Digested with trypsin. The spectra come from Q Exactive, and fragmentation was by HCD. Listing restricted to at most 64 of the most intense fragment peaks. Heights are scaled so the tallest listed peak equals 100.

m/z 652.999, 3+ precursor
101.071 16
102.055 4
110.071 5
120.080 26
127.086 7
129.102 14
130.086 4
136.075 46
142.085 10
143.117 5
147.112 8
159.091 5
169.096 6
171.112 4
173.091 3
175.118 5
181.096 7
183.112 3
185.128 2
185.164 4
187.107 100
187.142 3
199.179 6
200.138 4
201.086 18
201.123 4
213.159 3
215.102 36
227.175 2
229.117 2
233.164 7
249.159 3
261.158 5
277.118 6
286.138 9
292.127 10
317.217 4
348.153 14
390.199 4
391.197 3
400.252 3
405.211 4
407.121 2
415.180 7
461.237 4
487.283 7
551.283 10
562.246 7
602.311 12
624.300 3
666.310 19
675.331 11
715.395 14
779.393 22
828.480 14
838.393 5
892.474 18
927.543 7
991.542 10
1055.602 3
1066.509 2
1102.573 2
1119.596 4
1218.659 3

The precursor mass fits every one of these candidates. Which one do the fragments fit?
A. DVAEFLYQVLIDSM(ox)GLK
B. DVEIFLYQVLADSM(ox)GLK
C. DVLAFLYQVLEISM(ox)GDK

DVAEFLYQVLIDSM(ox)GLK, labeled A. b and y ions matched: 15 for A, 5 for B and 4 for C.

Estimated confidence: 99%
Annotated peaks: 101.07 [imm Q], 102.06 [imm E], 120.08 [imm F], 129.10 [y1-H2O], 130.09 [y1-NH3], 136.08 [imm Y], 143.12 [internal-VA-CO], 147.11 [y1], 171.11 [internal-VA], 173.09 [internal-AE-CO], 185.16 [internal-VL-CO], 187.11 [a2], 199.18 [internal-LI-CO], 201.09 [internal-AE], 201.12 [internal-ID-CO], 213.16 [internal-VL], 215.10 [b2], 227.18 [internal-LI], 229.12 [internal-ID], 233.16 [internal-FL-CO], 261.16 [internal-FL], 277.12 [internal-EF], 286.14 [b3], 292.13 [internal-YQ], 317.22 [y3], 348.15 [internal-AEF], 390.20 [y7++], 391.20 [internal-YQV], 400.25 [y4-CH4SO], 405.21 [internal-LYQ], 407.12 [internal-DSM(ox)G], 415.18 [b4], 461.24 [internal-AEFL], 487.28 [y5-CH4SO], 551.28 [y5], 562.25 [b5], 602.31 [y6-CH4SO], 666.31 [y6], 675.33 [b6], 715.40 [y7-CH4SO], 779.39 [y7], 828.48 [y8-CH4SO], 838.39 [b7], 892.47 [y8], 927.54 [y9-CH4SO], 991.54 [y9], 1055.60 [y10-CH4SO], 1102.57 [y10-NH3], 1119.60 [y10], 1218.66 [y11-CH4SO]